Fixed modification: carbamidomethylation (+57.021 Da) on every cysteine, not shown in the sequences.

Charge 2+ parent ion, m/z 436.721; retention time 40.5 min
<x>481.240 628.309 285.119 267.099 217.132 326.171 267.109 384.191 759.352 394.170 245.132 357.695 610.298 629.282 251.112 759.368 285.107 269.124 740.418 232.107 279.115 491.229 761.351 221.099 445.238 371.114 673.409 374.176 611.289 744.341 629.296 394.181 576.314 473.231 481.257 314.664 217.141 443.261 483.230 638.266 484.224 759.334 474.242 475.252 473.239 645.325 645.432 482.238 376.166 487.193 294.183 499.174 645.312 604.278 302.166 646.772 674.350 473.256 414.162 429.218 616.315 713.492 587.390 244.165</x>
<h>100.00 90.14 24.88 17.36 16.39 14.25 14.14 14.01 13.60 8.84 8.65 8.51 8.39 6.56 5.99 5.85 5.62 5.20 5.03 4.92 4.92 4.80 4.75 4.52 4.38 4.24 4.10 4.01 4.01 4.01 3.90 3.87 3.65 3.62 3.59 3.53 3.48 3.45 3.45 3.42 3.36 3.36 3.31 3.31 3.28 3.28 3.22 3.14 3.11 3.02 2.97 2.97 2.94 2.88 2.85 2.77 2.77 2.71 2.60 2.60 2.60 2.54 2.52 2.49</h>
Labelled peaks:
217.141: a(2)
245.132: b(2)
267.109: y(2)-18
279.115: int(MF)
285.119: y(2)
314.664: y(5)(2+)
326.171: int(PVE)
384.191: y(3)
473.239: int(FPVE)
481.240: y(4)
610.298: y(5)-18
628.309: y(5)
759.352: y(6)
Top hit: LMFPVEH
Reliability: near certain
Modified residues: none
Elemental formula: C41H61N9O10S
Share of listed intensity explained: 57%
Bond coverage: 5 of 6
Measured neutral mass: 871.427 Da
Order not fixed by the main ion series: E6-H7

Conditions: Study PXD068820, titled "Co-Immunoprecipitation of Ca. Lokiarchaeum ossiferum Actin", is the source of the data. The biological material was derived from Candidatus Lokiarchaeum ossiferum. Sample details: material: formaldehyde-crosslinked cell lysate; treatment: anti-Lokiactin antibody pull-down; extract: immunoprecipitation, on-bead digest. The peptides come from proteins digested with trypsin. The data come from timsTOF HT.